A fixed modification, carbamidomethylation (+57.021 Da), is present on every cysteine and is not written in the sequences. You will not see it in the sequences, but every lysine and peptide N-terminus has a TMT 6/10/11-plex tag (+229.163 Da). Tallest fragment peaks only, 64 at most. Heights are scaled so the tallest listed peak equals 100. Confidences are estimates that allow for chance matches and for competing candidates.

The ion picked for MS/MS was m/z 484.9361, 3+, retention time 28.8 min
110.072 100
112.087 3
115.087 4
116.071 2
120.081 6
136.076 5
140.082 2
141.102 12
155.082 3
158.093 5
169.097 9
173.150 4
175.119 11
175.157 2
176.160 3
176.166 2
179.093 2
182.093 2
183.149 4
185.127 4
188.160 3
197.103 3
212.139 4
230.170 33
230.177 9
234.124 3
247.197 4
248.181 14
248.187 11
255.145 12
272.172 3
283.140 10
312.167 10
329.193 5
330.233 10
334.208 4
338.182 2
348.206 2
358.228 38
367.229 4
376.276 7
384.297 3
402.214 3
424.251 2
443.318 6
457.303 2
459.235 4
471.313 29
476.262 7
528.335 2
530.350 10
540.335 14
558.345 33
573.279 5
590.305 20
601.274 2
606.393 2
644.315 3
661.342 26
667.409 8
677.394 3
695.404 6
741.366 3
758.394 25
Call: QLSHPANFGPR
How sure: 99%
Molecular formula: C62[13C]4H102N19[15N]O17
Calculated monoisotopic mass: 1451.7836 Da
Mass error: +1.9 ppm
Share of listed intensity explained: 81%
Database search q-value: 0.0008
Source protein: Small ribosomal subunit protein mS25 (MRPS25, P82663)
Observed mass: 1451.786 Da
Residues whose order the peaks leave open: none
Peak identities: 110.072 imm H | 112.087 imm R-NH3 | 120.081 imm F | 141.102 internal PA-CO | 155.082 internal GP | 158.093 y1-NH3 | 169.097 internal PA | 175.119 y1 | 230.170 tag ion | 255.145 y2-NH3 | 272.172 y2 | 283.140 internal PAN | 312.167 y3-NH3 | 329.193 y3 | 330.233 a1 | 338.182 internal LSH | 348.206 b4++ | 358.228 b1 | 443.318 a2 | 459.235 y4-NH3 | 471.313 b2 | 476.262 y4 | 530.350 a3 | 540.335 b3-H2O | 558.345 b3 | 573.279 y5-NH3 | 590.305 y5 | 644.315 y6-NH3 | 661.342 y6 | 667.409 a4 | 677.394 b4-H2O | 695.404 b4 | 741.366 y7-NH3 | 758.394 y7

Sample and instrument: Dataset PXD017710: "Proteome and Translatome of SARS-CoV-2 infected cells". Biological source: Homo sapiens. Experimental condition: run type: fraction series; material: cells; fraction: 8. Digest: trypsin. The fragmentation method was HCD, and the measurements were made on Q Exactive HF.